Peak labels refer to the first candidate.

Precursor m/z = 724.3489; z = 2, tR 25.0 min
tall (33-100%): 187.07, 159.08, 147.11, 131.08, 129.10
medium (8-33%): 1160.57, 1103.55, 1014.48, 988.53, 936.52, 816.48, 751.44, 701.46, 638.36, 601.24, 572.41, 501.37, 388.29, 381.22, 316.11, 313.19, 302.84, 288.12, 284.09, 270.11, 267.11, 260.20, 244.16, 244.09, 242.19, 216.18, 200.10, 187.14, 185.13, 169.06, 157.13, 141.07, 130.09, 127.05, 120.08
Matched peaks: y1-H2O = 129.10 | y1-NH3 = 130.09 | a2 = 131.08 | b2-H2O = 141.07 | y1 = 147.11 | int AL-CO = 157.13 | b2 = 159.08 | int GE-H2O = 169.06 | int AL = 185.13 | int GE = 187.07 | y2-H2O = 242.19 | int GEG = 244.09 | y2 = 260.20 | b3-H2O = 270.11 | b3 = 288.12 | int DEA = 316.11 | y3 = 388.29 | y4 = 501.37 | y5 = 572.41 | y6 = 701.46 | y7 = 816.48 | y9 = 988.53 | y10 = 1103.55 | y11 = 1160.57
Candidates, best first:
1) TGEGDGDDEALKIK (prob. 0.99)
Modified residues: none
Chemical formula: C59H98N16O26
Monoisotopic mass: 1446.6838 Da
Error: -0.4 ppm
Protein's organism: Proteus mirabilis
Measured neutral mass: 1446.683 Da
Stretches of unproven order: T1-G2, G6-D7

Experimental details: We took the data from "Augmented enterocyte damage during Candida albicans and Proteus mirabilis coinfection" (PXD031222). The study's record names Candida albicans and Proteus mirabilis HI4320. The protease used was trypsin. Acquired on Q Exactive HF.